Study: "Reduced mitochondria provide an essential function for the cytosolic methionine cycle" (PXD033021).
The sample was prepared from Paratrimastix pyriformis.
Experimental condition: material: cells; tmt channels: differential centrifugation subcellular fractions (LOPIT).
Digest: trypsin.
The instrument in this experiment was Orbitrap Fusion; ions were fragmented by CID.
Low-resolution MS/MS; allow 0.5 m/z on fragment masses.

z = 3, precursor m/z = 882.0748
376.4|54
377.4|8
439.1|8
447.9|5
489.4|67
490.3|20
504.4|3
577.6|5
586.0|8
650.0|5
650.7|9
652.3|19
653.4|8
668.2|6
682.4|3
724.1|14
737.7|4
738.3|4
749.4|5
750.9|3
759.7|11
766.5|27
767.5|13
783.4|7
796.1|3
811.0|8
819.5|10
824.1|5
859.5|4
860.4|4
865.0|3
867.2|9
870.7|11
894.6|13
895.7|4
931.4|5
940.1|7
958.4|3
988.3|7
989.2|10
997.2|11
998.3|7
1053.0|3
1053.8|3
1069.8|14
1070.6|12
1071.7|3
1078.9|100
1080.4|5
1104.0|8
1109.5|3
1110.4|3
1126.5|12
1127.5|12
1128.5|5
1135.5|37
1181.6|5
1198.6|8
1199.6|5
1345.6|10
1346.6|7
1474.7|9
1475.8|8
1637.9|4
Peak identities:
| m/z | ion |
|---|---|
| 376.4 | y1 |
| 377.4 | y1 isotope |
| 439.1 | b3 |
| 447.9 | y5++ |
| 489.4 | y2 |
| 490.3 | y2 isotope |
| 504.4 | y6++ |
| 586.0 | y7++ |
| 650.7 | y8++ |
| 668.2 | b5 |
| 724.1 | y9++ |
| 759.7 | y10++ |
| 766.5 | y4 |
| 767.5 | y4 isotope |
| 783.4 | b6 |
| 819.5 | b13++ |
| 824.1 | y11++ |
| 867.2 | b14-H2O++ |
| 894.6 | y5 |
| 895.7 | y5 isotope |
| 940.1 | b15++ |
| 989.2 | y14++ |
| 997.2 | b16++ |
| 1053.0 | y15++ |
| 1069.8 | b17-H2O++ |
| 1104.0 | y16++ |
| 1109.5 | b9-H2O |
| 1110.4 | b9-NH3 |
| 1127.5 | b9 |
| 1128.5 | b9 isotope |
| 1135.5 | b18++ |
| 1181.6 | b10-NH3 |
| 1198.6 | b10 |
| 1199.6 | b10 isotope |
| 1345.6 | b11 |
| 1346.6 | b11 isotope |
| 1474.7 | b12 |
| 1475.8 | b12 isotope |
| 1637.9 | b13 |
Peptide: DYC(cam)TQDNTEAFEYLQNYIK(tmt) (99%)
Molecular formula: C114[13C]4H171N26[15N]O40S
Error: +0.9 ppm
Share of listed intensity explained: 66%
Backbone bonds with an ion: 15 of 18
Protein: 40S ribosomal protein S12 (PAPYR_5805, A0ABQ8UL29)
Species: Paratrimastix pyriformis